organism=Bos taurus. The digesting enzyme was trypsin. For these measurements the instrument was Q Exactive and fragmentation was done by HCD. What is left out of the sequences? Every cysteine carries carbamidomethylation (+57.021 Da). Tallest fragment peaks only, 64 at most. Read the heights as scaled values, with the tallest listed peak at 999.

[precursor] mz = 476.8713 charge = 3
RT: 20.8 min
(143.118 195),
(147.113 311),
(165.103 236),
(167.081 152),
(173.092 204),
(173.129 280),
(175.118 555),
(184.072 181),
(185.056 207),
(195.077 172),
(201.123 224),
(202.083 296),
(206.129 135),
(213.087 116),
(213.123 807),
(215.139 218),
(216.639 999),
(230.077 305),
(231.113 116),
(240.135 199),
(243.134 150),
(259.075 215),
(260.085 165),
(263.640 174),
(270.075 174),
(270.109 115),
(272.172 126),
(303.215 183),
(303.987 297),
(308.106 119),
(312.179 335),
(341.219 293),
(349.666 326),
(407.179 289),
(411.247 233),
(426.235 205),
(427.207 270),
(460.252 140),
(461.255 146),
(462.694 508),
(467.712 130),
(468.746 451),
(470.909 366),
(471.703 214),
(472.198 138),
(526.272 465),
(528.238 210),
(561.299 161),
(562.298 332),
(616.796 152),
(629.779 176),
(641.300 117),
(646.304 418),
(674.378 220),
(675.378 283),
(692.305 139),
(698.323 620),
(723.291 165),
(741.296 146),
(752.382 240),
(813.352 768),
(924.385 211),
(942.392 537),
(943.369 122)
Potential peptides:
* NDGSLEDGDDVHR: secure
Monoisotopic mass: 1427.5913 Da
Precursor error: +0.5 ppm
Cleavages seen: 10 of 12
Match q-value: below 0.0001
Source protein: Serine incorporator 1 (SERINC1, Q3MHV9)
Protein's organism: Bos taurus
Precursor neutral mass: 1427.592 Da
Stretches of unproven order: N1-D2, G3-S4
Identified fragments:
- y(1), 175.12
- a(2), 202.08
- y(3)++, 206.13
- b(2), 230.08
- y(4)++, 263.64
- b(3)-NH3, 270.08
- y(2), 312.18
- y(6)++, 349.67
- y(7)++, 407.18
- y(3), 411.25
- y(8)-H2O++, 462.69
- y(8)++, 471.70
- y(4), 526.27
- y(9)++, 528.24
- y(5), 641.30
- y(6), 698.32
- y(7), 813.35
- y(8)-H2O, 924.39
- y(8), 942.39